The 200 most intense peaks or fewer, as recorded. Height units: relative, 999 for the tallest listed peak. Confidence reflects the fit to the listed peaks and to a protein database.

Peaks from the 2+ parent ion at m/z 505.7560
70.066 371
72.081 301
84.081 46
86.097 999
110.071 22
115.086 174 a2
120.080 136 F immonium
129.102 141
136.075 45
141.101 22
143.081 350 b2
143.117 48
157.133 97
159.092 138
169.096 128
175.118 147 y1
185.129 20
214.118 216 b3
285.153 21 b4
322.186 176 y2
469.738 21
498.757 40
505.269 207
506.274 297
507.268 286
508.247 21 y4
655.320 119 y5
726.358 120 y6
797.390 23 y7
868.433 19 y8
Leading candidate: AAAAAFADFR [0.99]
Mods: none | Formula: C46H67N13O13 | Calculated mass: 1009.4981 Da | Matched intensity: 32% | Bond coverage: 7 of 9 | Species: Pseudomonas putida

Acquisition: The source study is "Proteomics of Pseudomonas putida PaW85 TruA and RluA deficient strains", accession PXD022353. The sample under study is from Pseudomonas putida KT2440. Sample conditions: strain: PaW85 (KT2440 isogenic); material: whole cells; genotype: rluA deletion; medium: M9 glucose + casamino acids; time: mid-log phase. Proteolysis was carried out with trypsin. Instrument = LTQ Orbitrap XL.